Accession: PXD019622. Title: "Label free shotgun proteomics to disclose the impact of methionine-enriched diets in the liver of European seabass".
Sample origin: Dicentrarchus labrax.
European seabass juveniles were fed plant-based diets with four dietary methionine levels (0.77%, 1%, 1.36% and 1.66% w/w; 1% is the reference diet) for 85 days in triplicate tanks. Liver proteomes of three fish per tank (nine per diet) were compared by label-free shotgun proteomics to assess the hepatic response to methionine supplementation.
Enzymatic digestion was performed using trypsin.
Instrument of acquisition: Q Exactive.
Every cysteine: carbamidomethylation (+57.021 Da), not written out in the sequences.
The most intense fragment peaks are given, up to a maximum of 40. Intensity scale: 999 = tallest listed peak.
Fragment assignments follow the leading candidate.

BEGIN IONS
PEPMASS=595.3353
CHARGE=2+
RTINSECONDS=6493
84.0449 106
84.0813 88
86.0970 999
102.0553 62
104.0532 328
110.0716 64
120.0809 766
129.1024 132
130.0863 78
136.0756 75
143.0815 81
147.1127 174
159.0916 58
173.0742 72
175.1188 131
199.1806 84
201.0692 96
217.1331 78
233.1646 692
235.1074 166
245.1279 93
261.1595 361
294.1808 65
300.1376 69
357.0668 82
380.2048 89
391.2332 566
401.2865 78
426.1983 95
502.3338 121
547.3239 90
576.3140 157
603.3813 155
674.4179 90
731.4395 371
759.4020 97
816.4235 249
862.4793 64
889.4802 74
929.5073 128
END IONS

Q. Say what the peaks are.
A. immonium K-NH3 84.0813, immonium L/I 86.0970, immonium F 120.0809, y1-H2O 129.1024, y1-NH3 130.0863, y1 147.1127, internal-PF-CO 217.1331, a2 233.1646, internal-PF 245.1279, b2 261.1595, y2 294.1808, y7++ 380.2048, y3 391.2332, y5 547.3239, y7 759.4020, y8 816.4235, y9 929.5073

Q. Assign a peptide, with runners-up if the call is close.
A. FLIGPDGVPFK
ID confidence: very strong

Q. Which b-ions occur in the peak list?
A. b2.